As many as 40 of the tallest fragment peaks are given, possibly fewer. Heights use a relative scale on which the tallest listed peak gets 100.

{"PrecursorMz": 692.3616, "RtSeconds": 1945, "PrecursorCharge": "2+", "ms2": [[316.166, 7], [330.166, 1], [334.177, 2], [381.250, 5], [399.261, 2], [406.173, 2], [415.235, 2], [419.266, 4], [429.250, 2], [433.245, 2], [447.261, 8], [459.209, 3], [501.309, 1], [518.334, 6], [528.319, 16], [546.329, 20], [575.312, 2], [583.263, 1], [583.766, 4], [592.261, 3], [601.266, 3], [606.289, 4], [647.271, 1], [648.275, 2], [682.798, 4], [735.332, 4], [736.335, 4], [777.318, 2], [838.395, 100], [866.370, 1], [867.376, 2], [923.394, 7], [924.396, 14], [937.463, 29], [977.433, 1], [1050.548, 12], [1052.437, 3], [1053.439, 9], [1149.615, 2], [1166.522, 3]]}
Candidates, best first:
* FSVIVPTYNSEK: high, 90%
Chemical formula: C64H98N14O20
Share of listed intensity explained: 70%
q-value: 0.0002
Source protein: Poly(ribitol-phosphate) beta-N-acetylglucosaminyltransferase TarS (tarS, A0A0H3JPC6)
Protein positions: 4-15
Species: Staphylococcus aureus
Observed mass: 1382.709 Da
Order taken from the database: F1-S2, P6-K12
Identified fragments: 838.395 [y7] | 937.463 [y8 +V] | 1050.548 [y9 +I] | 1149.615 [y10 +V] | 575.312 [y10 2+] | 334.177 [b3 +FSV] | 447.261 [b4 +I] | 546.329 [b5 +V] | 316.166 [b3-H2O] | 429.250 [b4-H2O] | 528.319 [b5-H2O] | 419.266 [a4] | 518.334 [a5] | 399.261 [internal SVIV]

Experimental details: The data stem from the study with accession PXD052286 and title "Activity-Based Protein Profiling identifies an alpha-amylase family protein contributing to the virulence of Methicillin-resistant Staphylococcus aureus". Sample organism: Staphylococcus aureus. Conditions of this sample: strain: USA300 JE2; material: cells; medium: tryptic soy agar with 100 mM MgCl2; time: 24 h growth; extract: streptavidin enrichment of probe-labelled proteins. Digestion protease: trypsin. Fragment spectra were generated by CID and measured on LTQ Orbitrap.